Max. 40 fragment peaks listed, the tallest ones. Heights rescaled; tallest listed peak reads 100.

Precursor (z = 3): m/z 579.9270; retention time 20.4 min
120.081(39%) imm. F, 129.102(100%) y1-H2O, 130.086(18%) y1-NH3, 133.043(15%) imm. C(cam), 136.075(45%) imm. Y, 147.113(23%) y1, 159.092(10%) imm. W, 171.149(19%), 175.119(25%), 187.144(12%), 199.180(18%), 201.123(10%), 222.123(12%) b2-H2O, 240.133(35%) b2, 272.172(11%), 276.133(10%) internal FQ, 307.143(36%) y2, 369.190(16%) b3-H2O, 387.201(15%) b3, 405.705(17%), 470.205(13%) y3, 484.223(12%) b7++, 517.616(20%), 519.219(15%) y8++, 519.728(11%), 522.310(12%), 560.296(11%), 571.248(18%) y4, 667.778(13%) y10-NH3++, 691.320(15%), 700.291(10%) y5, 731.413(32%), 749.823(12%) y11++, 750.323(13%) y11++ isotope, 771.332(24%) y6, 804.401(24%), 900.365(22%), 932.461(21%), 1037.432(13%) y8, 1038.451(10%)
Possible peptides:
#1 (pyro)-QKFQWHEAETYC(cam)K (99%)
Mods: cyclisation to pyroglutamate on the N-terminus and carbamidomethylation on C12
Chemical formula: C79H108N20O23S
Intensity explained: 64%
Source protein: Macrophage mannose receptor 1 (MRC1, P22897)
Order taken from the database: Q1-K2, Q4-W5, H6-E7

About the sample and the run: Biological source: Homo sapiens. Enzyme used for proteolysis: trypsin. Fragmentation by HCD.